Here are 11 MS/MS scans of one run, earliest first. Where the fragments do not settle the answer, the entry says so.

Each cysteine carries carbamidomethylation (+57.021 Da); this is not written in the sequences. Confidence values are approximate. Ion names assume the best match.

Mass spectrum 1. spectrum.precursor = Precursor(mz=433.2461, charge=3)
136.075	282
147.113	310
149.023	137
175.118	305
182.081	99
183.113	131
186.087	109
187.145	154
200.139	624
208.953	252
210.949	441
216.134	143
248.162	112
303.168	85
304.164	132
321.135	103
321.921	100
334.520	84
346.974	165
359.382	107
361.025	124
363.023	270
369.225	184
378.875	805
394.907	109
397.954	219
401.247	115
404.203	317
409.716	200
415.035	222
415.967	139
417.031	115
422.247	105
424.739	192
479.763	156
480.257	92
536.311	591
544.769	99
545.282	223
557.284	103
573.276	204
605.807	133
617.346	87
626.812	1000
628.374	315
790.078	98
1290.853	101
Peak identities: none
Peptide: no reliable match

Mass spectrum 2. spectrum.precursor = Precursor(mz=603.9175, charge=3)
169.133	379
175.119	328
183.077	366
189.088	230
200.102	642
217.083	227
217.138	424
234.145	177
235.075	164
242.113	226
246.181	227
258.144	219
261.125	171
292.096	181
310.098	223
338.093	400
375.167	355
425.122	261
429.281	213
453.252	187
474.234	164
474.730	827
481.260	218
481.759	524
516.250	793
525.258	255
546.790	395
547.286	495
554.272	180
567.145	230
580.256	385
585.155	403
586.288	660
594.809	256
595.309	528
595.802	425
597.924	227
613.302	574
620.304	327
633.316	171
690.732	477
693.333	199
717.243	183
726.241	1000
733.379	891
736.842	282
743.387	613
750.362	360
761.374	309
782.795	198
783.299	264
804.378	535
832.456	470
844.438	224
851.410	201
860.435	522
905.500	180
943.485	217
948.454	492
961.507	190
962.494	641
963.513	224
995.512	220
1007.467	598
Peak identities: none
Peptide: none found

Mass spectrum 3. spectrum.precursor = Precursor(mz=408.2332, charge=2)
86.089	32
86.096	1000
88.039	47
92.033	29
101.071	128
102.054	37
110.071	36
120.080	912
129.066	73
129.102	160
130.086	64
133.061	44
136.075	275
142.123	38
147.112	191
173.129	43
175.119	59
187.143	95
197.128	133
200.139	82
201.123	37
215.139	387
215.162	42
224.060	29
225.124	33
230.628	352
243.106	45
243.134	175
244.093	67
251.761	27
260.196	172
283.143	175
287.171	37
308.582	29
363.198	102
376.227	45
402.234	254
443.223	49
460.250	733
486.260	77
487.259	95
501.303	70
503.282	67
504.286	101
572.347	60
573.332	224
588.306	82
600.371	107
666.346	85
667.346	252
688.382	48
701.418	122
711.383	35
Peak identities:
175.119  y1
363.198  y3
460.250  y4
230.628  y4^2
573.332  y5
287.171  y5^2
243.134  b2
443.223  y4-17
225.124  b2-18
102.054  a1
215.139  a2
86.096  Imm-L/I
Peptide: EILPSTR
Posterior probability: 35%

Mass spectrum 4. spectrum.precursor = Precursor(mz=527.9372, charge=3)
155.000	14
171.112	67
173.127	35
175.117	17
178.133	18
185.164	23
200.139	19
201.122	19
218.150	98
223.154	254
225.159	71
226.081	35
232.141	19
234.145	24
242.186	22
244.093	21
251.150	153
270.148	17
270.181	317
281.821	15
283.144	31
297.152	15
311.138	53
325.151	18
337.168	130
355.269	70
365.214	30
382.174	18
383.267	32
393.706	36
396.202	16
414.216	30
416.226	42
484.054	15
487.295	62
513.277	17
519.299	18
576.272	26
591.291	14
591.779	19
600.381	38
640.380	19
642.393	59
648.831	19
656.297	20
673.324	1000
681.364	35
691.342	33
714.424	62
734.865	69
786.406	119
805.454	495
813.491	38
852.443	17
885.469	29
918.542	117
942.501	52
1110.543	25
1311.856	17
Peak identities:
234.145  y2
852.443  y7
1110.543  y9
591.291  y10^2
691.342  y12^2
734.865  y13^2
201.122  b2
270.148  b3-18
173.127  a2
Peptide: ISSLAEEKDEFVSK
Posterior probability: 75%
Likely also present: HIYLLPSGR (2+, m/z 528.30): y1 175.117, y2 232.141, b2 251.150, b3 414.216, y4 416.226, b5 640.380, y6 642.393, y7 805.454, y8 918.542

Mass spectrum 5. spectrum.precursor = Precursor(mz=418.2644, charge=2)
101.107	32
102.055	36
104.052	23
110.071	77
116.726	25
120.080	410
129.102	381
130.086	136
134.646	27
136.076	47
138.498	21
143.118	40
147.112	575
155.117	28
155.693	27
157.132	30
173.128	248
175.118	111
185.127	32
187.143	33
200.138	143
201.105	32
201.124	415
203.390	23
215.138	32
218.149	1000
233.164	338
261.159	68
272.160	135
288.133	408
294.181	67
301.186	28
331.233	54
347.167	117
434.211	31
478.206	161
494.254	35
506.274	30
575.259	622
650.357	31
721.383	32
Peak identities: none
Peptide: no peptide assigned

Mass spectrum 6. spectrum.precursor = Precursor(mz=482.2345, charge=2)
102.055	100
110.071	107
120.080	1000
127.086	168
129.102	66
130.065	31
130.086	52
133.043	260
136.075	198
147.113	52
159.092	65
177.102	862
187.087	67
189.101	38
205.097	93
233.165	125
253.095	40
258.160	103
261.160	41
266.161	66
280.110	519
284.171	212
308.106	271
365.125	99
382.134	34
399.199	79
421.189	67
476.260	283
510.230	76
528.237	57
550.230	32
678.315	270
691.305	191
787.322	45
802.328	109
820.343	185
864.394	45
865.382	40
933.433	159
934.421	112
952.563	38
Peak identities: none
Peptide: none found
Seems to contain ions of: GFCFLEYEDHK (3+, m/z 482.21): y1 147.113, b2 205.097, y2 284.171, b3 365.125, y3 399.199, y4 528.237, y5 691.305, y6 820.343, y7 933.433

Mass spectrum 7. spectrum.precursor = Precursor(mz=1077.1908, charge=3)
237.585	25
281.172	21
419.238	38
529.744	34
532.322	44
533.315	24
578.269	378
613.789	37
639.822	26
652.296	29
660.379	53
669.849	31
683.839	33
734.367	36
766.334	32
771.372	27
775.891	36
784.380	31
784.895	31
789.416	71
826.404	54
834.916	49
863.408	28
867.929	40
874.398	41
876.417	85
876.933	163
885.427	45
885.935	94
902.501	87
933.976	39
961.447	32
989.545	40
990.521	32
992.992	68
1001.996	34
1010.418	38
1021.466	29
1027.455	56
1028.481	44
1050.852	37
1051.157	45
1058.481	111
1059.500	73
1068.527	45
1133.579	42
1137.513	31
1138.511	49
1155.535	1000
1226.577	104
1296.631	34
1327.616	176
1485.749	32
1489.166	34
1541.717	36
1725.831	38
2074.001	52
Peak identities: none
Peptide: none found

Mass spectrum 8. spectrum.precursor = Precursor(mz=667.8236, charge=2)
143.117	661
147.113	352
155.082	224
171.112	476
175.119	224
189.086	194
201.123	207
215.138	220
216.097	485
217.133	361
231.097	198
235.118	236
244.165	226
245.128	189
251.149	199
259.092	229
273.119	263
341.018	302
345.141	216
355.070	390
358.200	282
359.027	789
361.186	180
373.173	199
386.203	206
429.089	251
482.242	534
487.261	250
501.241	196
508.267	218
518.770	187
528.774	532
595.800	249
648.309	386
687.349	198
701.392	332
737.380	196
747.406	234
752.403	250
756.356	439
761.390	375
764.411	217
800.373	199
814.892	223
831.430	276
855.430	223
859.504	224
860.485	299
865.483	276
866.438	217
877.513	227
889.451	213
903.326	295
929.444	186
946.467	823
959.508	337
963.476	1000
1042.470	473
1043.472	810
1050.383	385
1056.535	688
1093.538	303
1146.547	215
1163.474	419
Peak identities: none
Peptide: none found

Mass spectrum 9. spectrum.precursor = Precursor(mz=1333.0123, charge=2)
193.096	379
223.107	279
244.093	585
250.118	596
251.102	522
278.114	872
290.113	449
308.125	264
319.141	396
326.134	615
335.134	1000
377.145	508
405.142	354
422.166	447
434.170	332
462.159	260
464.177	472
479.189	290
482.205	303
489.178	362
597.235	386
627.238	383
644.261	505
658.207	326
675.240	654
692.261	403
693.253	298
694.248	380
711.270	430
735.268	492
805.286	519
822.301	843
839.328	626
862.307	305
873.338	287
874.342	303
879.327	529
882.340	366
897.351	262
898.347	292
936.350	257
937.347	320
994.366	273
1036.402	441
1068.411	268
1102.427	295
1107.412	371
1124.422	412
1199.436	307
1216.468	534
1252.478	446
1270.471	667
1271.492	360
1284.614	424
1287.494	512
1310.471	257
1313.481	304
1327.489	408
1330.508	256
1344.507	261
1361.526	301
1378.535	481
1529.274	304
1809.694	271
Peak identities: none
Peptide: unidentified

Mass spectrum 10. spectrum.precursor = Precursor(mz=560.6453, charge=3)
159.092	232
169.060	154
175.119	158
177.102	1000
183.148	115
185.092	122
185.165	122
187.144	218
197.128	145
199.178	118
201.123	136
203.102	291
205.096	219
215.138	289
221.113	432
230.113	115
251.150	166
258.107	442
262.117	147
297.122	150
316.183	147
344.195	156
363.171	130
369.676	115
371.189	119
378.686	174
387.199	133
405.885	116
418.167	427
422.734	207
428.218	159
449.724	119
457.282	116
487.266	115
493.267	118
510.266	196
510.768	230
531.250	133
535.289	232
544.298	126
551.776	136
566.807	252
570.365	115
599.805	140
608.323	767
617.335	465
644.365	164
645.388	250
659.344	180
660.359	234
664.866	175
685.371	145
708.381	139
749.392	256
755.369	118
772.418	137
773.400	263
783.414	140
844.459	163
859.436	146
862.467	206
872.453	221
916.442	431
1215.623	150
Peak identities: none
Peptide: unknown

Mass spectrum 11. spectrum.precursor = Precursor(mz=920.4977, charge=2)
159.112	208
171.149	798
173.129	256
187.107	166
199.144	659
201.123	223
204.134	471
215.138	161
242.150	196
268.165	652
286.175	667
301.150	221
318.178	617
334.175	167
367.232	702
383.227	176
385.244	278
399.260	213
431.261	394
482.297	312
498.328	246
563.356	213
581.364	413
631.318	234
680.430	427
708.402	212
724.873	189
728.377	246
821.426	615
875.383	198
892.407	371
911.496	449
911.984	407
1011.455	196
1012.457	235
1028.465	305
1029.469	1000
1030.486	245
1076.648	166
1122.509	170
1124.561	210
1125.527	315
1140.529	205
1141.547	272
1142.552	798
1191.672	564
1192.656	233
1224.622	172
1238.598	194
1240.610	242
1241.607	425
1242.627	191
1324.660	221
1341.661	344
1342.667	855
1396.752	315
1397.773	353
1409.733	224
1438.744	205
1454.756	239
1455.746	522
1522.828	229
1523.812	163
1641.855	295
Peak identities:
204.134  y2
1342.667  y11
1455.746  y12
728.377  y12^2
1641.855  y14
821.426  y14^2
199.144  b2
286.175  b3
385.244  b4
498.328  b5
187.107  y2-17
1324.660  y11-18
268.165  b3-18
367.232  b4-18
171.149  a2
911.496  parent-18^2
911.984  parent-17^2
399.260  int(VSVL)
Peptide: VVSVLPIKHQDWM[+15.9949]SGK
Posterior probability: 30%

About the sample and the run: The sample comes from Cricetulus griseus. Digestion: trypsin. Which instrument and fragmentation? Orbitrap Eclipse and HCD.